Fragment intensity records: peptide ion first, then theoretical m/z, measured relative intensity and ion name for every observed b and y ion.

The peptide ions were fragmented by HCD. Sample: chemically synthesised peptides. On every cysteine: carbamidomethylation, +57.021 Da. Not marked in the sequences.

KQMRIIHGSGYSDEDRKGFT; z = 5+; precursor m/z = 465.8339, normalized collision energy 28
120.066 [48] y1
267.134 [6] y2
303.181 [16] b7+++
304.679 [24] y5++
322.188 [7] b8+++
351.199 [10] b9+++
362.193 [33] y6++
426.714 [45] y7++
454.268 [21] b7++
482.779 [12] b8++
484.228 [22] y8++
491.914 [15] b13+++
519.231 [7] y14+++
527.744 [100] y9++
554.806 [15] b10++
608.352 [7] y5
609.275 [28] y10++
636.338 [7] b11++
637.786 [61] y11++
709.813 [22] y13++
737.367 [11] b13++
967.448 [7] y8

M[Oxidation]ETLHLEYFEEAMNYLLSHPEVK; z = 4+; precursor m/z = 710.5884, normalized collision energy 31
147.113 [35] y1
246.181 [30] y2
277.085 [13] b2
371.184 [13] b6++
405.229 [15] y7++
435.705 [37] b7++
461.771 [11] y8++
472.277 [83] y4
517.237 [34] b8++
543.303 [12] y9++
553.940 [8] y14+++
590.771 [17] b9++
600.325 [29] y10++
609.336 [25] y5
628.276 [18] b5
655.292 [23] b10++
665.845 [44] y11++
696.367 [73] y6
701.363 [40] y12++
719.813 [40] b11++
741.360 [16] b6
755.332 [34] b12++
765.885 [57] y13++
809.452 [91] y7
821.407 [48] y20+++
830.406 [100] y14++
855.089 [10] y21+++
870.403 [43] b7
903.940 [34] y15++
922.536 [55] y8
959.405 [8] b15++
985.472 [22] y16++
1033.466 [53] b8
1085.599 [21] y9
1180.534 [29] b9
1199.642 [21] y10

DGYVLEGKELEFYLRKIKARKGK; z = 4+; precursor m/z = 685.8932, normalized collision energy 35
147.113 [25] y1
173.056 [19] b2
204.134 [5] y2
332.229 [5] y3
336.119 [96] b3
435.187 [22] b4
503.324 [8] y12+++
542.875 [5] y9++
548.271 [3] b5
559.367 [6] y5
599.417 [13] y10++
627.047 [5] y15+++
669.746 [10] y16+++
680.949 [27] y11++
685.370 [29] b17+++
687.462 [12] y6
688.753 [61] y17+++
731.767 [41] y18+++
754.483 [64] y12++
769.462 [100] y19+++
802.485 [48] y20+++
819.004 [80] y13++
875.546 [79] y14++
875.846 [4] y22+++
928.641 [9] y8
940.067 [92] y15++
1004.115 [11] y16++
1032.626 [64] y17++
1097.147 [45] y18++
1153.689 [9] y19++

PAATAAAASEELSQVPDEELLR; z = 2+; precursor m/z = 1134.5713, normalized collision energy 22
169.097 [1] b2
175.119 [8] y1
240.134 [2] b3
288.203 [3] y2
341.182 [3] b4
401.287 [5] y3
412.219 [5] b5
483.256 [9] b6
530.330 [5] y4
554.293 [11] b7
625.330 [16] b8
659.372 [4] y5
712.362 [5] b9
774.399 [2] y6
841.405 [5] b10
871.452 [100] y7
970.520 [33] y8
1083.532 [19] b12
1098.579 [11] y9
1170.564 [6] b13
1185.611 [26] y10
1298.622 [18] b14
1397.691 [44] b15
1427.738 [5] y12
1556.780 [5] y13
1643.812 [12] y14
1714.849 [6] y15
1738.813 [1] b18
1785.886 [3] y16

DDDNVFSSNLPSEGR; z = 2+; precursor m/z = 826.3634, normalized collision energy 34
175.119 [4] y1
231.061 [17] b2
232.140 [16] y2
346.088 [15] b3
361.183 [3] y3
448.215 [6] y4
460.131 [32] b4
545.268 [74] y5
559.199 [27] b5
658.352 [15] y6
706.268 [2] b6
772.395 [12] y7
793.300 [1] b7
859.427 [23] y8
946.459 [59] y9
1093.527 [100] y10
1107.459 [3] b10
1192.596 [9] y11

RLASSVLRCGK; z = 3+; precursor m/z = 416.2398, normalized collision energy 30
147.113 [73] y1
204.134 [9] y2
270.192 [10] b2
317.179 [11] y5++
341.230 [15] b3
364.165 [10] y3
366.713 [8] y6++
428.262 [23] b4
442.277 [18] b8++
489.263 [7] y9++
515.294 [100] b5
520.266 [31] y4
522.293 [13] b9++
550.803 [51] b10++
614.362 [36] b6
633.350 [70] y5
727.446 [5] b7
732.419 [17] y6
819.451 [7] y7

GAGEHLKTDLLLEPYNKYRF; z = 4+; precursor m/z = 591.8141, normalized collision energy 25
129.066 [9] b2
166.086 [100] y1
455.225 [16] b9++
485.251 [6] y3
494.256 [39] y7++
511.767 [17] b10++
557.963 [6] y13+++
558.777 [9] y8++
568.309 [15] b11++
613.346 [9] y4
615.319 [28] y9++
624.851 [7] b12++
671.861 [21] y10++
684.042 [13] y16+++
689.372 [27] b13++
693.368 [6] b7
727.389 [12] y5
728.403 [18] y11++
733.723 [8] b19+++
746.064 [48] y18+++
769.743 [37] y19+++
785.917 [8] y12++